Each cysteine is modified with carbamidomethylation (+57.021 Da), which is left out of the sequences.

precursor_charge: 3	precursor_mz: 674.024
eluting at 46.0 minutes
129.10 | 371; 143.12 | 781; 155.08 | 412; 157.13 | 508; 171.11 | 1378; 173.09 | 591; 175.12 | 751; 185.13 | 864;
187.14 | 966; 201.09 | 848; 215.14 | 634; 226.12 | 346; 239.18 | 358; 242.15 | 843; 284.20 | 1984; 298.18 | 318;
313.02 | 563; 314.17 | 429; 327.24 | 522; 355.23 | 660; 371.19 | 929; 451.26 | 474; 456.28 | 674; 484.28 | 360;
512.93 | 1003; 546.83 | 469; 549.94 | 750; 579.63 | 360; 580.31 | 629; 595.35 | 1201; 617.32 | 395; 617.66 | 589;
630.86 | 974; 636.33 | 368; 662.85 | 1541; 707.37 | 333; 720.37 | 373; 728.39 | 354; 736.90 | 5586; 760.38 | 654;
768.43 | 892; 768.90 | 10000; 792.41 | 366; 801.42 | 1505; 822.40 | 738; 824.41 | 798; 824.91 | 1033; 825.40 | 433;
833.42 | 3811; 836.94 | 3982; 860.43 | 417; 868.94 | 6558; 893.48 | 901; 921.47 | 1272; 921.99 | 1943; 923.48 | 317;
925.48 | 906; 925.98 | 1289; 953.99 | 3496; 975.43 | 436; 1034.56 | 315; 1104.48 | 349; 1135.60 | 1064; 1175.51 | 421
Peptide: LGLAEPDM[Oxidation]LRKAEEYLR [0.99]
Mods: oxidation on M8
Chemical formula: C88H146N24O28S
Calculated monoisotopic mass: 2019.0459 Da
Explained intensity: 81%
Cleavages seen: 10 of 16
Protein: Origin recognition complex subunit 6 (ORC6, Q9Y5N6)
Location: 13-29
Order not fixed by the main ion series: M8-E13, Y15-L16
Identified fragments: 143.12: a2 | 157.13: int LA-CO | 171.11: b2 | 173.09: int AE-CO | 175.12: y1 | 185.13: int LA | 201.09: int AE | 242.15: int GLA | 284.20: b3 | 314.17: int LAE | 327.24: a4 | 355.23: b4 | 371.19: int GLAE | 451.26: y3 | 456.28: a5 | 484.28: b5 | 579.63: y14(3+) | 580.31: y4 | 617.32: y15(3+) | 617.66: y15(3+) M+1 | 630.86: y10-CH4SO(2+) | 636.33: y16(3+) | 662.85: y10(2+) | 720.37: y11(2+) | 736.90: y12-CH4SO(2+) | 760.38: y12-NH3(2+) | 768.90: y12(2+) | 801.42: y13-CH4SO(2+) | 824.41: y13-H2O(2+) | 824.91: y13-H2O(2+) M+1 | 833.42: y13(2+) | 836.94: y14-CH4SO(2+) | 860.43: y14-NH3(2+) | 868.94: y14(2+) | 893.48: y15-CH4SO(2+) | 921.99: y16-CH4SO(2+) | 923.48: b16(2+) | 925.48: y15(2+) | 925.98: y15(2+) M+1 | 953.99: y16(2+)

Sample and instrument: Organism of origin: Homo sapiens. Proteins were proteolysed with trypsin. Precursors were fragmented using HCD.